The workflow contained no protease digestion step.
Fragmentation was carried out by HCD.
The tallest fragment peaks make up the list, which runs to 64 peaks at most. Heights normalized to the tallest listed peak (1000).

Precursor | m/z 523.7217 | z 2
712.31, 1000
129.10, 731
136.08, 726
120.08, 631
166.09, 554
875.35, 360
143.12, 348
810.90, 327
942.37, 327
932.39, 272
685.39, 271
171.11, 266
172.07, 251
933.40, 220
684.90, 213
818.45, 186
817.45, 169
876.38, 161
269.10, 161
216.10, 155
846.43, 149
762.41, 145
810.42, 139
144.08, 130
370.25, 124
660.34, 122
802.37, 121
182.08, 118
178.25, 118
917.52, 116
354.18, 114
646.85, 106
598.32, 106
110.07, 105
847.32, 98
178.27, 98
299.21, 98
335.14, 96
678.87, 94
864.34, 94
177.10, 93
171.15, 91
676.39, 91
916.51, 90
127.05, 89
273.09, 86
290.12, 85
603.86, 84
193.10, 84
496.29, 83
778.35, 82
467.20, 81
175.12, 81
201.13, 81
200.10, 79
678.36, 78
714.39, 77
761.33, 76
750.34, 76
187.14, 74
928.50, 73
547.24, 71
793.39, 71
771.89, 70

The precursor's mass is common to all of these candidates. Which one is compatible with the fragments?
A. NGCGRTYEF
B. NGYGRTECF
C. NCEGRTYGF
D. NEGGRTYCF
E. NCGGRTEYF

Best fit: B
Matched b and y ions stand at 4 for A, 8 for B, 2 for C, 4 for D and 2 for E.

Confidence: near certain
Annotation:
120.08 → immonium F
136.08 → immonium Y
144.08 → a2
166.09 → y1
172.07 → b2
269.10 → y2
335.14 → b3
712.31 → y6
761.33 → b7-NH3
778.35 → b7
864.34 → b8-NH3
875.35 → y7
932.39 → y8